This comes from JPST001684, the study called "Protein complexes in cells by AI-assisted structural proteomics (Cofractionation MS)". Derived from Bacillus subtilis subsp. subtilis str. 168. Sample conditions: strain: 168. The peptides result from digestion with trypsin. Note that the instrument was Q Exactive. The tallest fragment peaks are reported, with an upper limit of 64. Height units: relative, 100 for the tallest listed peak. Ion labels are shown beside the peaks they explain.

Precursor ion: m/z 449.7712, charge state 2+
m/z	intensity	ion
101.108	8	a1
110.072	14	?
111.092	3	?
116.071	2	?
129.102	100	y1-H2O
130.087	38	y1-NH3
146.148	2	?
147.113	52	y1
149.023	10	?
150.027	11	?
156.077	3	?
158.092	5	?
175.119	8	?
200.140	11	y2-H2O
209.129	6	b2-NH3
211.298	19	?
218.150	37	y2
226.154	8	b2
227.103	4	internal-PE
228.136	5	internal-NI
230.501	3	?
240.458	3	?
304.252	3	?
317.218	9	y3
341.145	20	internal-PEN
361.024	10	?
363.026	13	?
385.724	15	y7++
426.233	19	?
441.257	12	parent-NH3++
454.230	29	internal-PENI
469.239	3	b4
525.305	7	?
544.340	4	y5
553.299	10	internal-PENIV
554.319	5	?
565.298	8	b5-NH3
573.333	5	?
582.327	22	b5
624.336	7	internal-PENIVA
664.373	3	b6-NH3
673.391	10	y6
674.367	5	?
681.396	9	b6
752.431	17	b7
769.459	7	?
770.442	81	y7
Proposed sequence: KPENIVAK (almost certain, 99%)
Modifications: none
Protein: Elongation factor Ts (tsf, P80700)
Protein positions: 218-225
Organism: Bacillus subtilis
Measured neutral mass: 897.528 Da
Stretches of unproven order: none